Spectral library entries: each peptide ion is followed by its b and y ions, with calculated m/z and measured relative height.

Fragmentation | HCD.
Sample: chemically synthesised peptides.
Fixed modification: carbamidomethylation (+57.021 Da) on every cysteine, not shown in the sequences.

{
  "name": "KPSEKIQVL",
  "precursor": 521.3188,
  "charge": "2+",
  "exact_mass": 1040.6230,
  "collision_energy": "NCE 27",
  "mz_array": [132.102,226.155,231.170,342.208,359.229,406.237,442.230,455.771,457.271,570.325,600.408,729.451,811.467,816.483,910.536,913.535],
  "intensity_array": [110,180,280,30,50,110,110,1000,440,80,60,50,340,280,30,830],
  "ann": ["y1","b2","y2","b6²⁺","y3","b7²⁺","b4","b8²⁺","y8²⁺","b5","y5","y6","b7","y7","b8","y8"]
}

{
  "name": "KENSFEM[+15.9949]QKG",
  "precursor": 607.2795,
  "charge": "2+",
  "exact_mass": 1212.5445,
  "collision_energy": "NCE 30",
  "mz_array": [204.134,258.145,332.193,372.188,441.687,459.220,479.228,569.763,606.288,608.271,735.331,755.339,842.371,882.366,956.414,1010.425,1085.457],
  "intensity_array": [778,194,139,194,167,167,444,167,333,444,527,250,305,417,1000,750,833],
  "ann": ["y2","b2","y3","b3","b7²⁺","b4","y4","b9²⁺","b5","y5","b6","y6","y7","b7","y8","b8","y9"]
}

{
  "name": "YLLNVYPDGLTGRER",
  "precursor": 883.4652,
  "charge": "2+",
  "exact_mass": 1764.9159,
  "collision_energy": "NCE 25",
  "mz_array": [175.119,277.155,394.722,504.282,582.294,603.350,688.849,745.392,766.413,788.437,978.493,1000.517,1163.580,1591.812],
  "intensity_array": [80,60,30,50,30,180,60,60,160,1000,370,150,50,20],
  "ann": ["y1","b2","y7²⁺","b4","y10²⁺","b5","y12²⁺","y13²⁺","b6","y7","b8","y9","y10","b14"]
}

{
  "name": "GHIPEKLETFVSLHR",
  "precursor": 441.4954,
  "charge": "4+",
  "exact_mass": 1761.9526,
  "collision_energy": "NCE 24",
  "mz_array": [156.593,175.119,195.088,213.135,256.651,306.185,308.172,312.178,367.873,379.719,388.227,405.224,410.572,425.262,430.243,446.907,452.748,485.937,494.764,503.272,512.294,523.631,534.267,551.306,576.806,611.362,615.354,626.340,662.362,669.856,679.875,728.401,758.431,859.478,904.489],
  "intensity_array": [60,100,640,60,200,110,530,350,50,60,60,20,20,240,140,20,40,690,160,210,1000,210,80,100,320,180,50,60,40,40,30,100,40,30,10],
  "ann": ["y2²⁺","y1","b2","y3²⁺","y4²⁺","y5²⁺","b3","y2","y9³⁺","y6²⁺","b7²⁺","b4","y10³⁺","y3","y7²⁺","b12³⁺","b8²⁺","y12³⁺","y8²⁺","b9²⁺","y4","y13³⁺","b5","y9²⁺","b10²⁺","y5","y10²⁺","b11²⁺","b6","b12²⁺","y11²⁺","y12²⁺","y6","y7","b8"]
}